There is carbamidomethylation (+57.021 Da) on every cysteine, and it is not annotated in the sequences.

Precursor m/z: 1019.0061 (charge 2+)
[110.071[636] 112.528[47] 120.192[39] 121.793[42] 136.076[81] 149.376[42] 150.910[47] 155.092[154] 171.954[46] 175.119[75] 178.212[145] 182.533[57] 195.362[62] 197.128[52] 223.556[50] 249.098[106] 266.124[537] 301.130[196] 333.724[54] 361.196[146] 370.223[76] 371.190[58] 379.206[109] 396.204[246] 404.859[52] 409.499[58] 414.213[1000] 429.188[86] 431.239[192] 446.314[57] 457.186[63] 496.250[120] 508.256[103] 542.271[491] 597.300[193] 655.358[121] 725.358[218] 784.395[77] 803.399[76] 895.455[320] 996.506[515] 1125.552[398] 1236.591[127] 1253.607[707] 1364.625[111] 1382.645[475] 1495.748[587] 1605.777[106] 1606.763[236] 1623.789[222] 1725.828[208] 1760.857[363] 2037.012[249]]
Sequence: LYHQLEQETGIQTGYTR
Assignment confidence: 99%
Could also be: none
Matched intensity: 82% | Cleavages seen: 12 of 16 | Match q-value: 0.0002 | Precursor neutral mass: 2035.998 Da
Ion assignments:
y1	175.119
y4	496.250
y5	597.300
y6	725.358
y8	895.455
y9	996.506
y10	1125.552
y11	1253.607
y12	1382.645
y13	1495.748
y14	1623.789
y15	1760.857
b3	414.213
b4	542.271
b5	655.358
b6	784.395
y11-NH3	1236.591
y12-H2O	1364.625
y14-H2O	1605.777
y14-NH3	1606.763
y14-H2O^2	803.399
b3-H2O	396.204
precursor	2037.012
HQ internal	266.124
YH internal	301.130
QLE internal	371.190
HQL internal	379.206
YHQ internal	429.188
imm. H	110.071
imm. Y	136.076

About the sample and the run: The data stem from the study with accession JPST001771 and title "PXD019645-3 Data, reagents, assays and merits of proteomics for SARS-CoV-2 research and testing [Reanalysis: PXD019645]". Experimental condition: material: cells. Digestion was done with trypsin. MS/MS acquired on Orbitrap Fusion Lumos.